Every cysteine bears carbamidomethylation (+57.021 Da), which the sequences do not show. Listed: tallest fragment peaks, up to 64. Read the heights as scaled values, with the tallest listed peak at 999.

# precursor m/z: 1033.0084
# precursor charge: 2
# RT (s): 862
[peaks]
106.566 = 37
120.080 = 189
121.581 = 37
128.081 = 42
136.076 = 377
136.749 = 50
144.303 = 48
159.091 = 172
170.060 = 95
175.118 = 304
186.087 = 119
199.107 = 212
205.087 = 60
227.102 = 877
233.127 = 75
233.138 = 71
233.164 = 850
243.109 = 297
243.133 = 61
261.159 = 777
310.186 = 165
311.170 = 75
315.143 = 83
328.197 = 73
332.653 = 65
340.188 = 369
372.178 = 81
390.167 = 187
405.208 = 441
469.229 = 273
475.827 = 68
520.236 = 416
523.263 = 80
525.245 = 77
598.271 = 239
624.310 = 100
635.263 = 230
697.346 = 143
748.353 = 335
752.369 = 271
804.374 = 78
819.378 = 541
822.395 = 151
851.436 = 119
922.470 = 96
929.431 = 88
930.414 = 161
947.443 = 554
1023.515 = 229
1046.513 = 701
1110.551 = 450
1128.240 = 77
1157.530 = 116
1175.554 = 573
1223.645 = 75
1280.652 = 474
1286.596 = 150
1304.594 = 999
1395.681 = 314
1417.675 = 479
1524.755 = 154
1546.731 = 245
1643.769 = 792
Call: ANGIWQDGLSTAVQTFSNR (confidence 99%)
Mods: none
Calculated monoisotopic mass: 2064.0025 Da
Precursor mass error: -0.1 ppm
Explained intensity: 22%
Bond coverage: 13 of 18
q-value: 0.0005
Observed mass: 2064.002 Da
Marked peaks: immonium F (120.080) | immonium W (159.091) | y1 (175.118) | b2 (186.087) | b3 (243.109) | y4 (523.263) | b5-17 (525.245) | y5 (624.310) | y6 (752.369) | y7 (851.436) | y8 (922.470) | y9 (1023.515) | y10 (1110.551) | y11 (1223.645) | y12 (1280.652) | y13 (1395.681) | b15-18 (1524.755)

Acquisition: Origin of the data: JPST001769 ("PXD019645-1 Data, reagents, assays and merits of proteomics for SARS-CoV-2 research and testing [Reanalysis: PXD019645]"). Proteins were proteolysed with trypsin. Acquisition was done on Orbitrap Fusion Lumos.